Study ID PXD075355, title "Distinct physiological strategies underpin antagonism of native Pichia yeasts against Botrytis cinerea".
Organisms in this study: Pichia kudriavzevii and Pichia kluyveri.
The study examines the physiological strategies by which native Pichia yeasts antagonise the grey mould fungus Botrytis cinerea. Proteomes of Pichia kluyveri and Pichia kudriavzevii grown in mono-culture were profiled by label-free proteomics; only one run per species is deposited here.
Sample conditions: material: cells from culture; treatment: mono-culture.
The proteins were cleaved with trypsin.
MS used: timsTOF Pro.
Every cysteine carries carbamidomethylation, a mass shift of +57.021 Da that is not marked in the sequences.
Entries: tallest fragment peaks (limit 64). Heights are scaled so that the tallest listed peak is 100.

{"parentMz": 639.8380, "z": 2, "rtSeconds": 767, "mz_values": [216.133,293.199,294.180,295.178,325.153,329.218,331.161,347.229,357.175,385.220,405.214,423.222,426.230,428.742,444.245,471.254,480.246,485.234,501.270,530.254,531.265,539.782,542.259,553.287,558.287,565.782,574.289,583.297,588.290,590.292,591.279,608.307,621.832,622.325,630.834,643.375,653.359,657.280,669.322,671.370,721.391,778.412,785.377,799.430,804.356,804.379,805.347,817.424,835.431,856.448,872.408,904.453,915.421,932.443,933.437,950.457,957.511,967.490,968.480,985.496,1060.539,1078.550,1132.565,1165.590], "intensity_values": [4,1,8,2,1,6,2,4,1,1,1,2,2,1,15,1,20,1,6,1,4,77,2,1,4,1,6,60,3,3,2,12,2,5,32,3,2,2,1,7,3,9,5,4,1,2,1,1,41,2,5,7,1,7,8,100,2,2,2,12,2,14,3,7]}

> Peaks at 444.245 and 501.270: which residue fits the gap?
The gap comes to 57.025. The residue that fits is glycine (G), residue mass 57.021.

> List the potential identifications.
* LSKN[+0.9840]GGIQGEFK	high, 99%

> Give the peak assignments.
294.180	y2
423.222	y3
480.246	y4
608.307	y5
721.391	y6
778.412	y7
835.431	y8
950.457	y9
1078.550	y10
539.782	y10^2
1165.590	y11
583.297	y11^2
329.218	b3
444.245	b4
501.270	b5
558.287	b6
671.370	b7
799.430	b8
856.448	b9
985.496	b10
1132.565	b11
405.214	y3-18
590.292	y5-18
591.279	y5-17
817.424	y8-18
932.443	y9-18
933.437	y9-17
1060.539	y10-18
531.265	y10-17^2
574.289	y11-18^2
426.230	b4-18
653.359	b7-18
967.490	b10-18
968.480	b10-17
643.375	a7
630.834	p-18^2
216.133	internal-SK
331.161	internal-SKN[+0.9840]

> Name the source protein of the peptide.
Pst1 protein (DAPK24_026430, A0AAV5R3F3, Pichia kluyveri), residues 350 to 361.

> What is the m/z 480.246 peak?
m/z 480.246: y4, the last 4 residues (GEFK), charge 1+.

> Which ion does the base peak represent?
The peak at m/z 950.457 is y9: the last 9 residues (NGGIQGEFK), charge 1+.

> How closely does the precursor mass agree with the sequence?
The expected m/z is 639.8381, making the error -0.1 ppm.